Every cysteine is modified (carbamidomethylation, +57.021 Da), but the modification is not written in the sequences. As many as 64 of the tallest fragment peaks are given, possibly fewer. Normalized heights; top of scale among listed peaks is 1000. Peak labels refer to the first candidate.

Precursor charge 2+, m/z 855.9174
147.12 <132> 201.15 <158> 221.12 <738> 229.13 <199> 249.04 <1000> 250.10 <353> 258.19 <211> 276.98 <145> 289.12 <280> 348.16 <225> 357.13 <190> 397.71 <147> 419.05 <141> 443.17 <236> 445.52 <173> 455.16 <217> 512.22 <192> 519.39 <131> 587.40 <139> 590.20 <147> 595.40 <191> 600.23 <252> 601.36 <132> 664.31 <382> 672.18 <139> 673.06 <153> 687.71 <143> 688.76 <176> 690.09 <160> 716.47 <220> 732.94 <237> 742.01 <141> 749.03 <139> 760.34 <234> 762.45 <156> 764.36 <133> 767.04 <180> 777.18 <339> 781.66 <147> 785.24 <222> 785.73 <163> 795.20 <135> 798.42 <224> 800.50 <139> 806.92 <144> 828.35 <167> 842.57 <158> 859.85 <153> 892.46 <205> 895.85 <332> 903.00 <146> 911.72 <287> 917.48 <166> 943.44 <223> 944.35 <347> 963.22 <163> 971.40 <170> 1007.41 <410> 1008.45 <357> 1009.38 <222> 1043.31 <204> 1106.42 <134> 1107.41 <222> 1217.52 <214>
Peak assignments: 147.12 y1 | 289.12 y3 | 664.31 y6 | 892.46 y8 | 1007.41 y9 | 1106.42 y10 | 249.04 b2 | 348.16 b3 | 1217.52 y11-17 | 221.12 a2
Best hit: TFVEQVN[Deamidated]EVM[Oxidation]EVAAK
Assignment confidence: 95%
Chemical formula: C74H119N17O27S
Calculated mass: 1709.8182 Da
Error: +1.2 ppm
Backbone bonds with an ion: 8 of 14
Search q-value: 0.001
Protein: Glyceraldehyde-3-phosphate dehydrogenase (Tery_4030, Q10XH6)
Taxon: Trichodesmium erythraeum
Order not shown by the fragments: T1-F2, E4-Q5, E8-V9, M10-V12

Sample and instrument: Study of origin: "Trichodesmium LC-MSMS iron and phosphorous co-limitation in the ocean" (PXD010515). The sample is from Trichodesmium erythraeum IMS101. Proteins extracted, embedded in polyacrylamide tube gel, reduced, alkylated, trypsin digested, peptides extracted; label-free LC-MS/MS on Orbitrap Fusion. Conditions of this sample: strain: IMS101. Protease used: trypsin. Instrument used: Orbitrap Fusion. Low-resolution MS/MS; allow 0.5 m/z on fragment masses.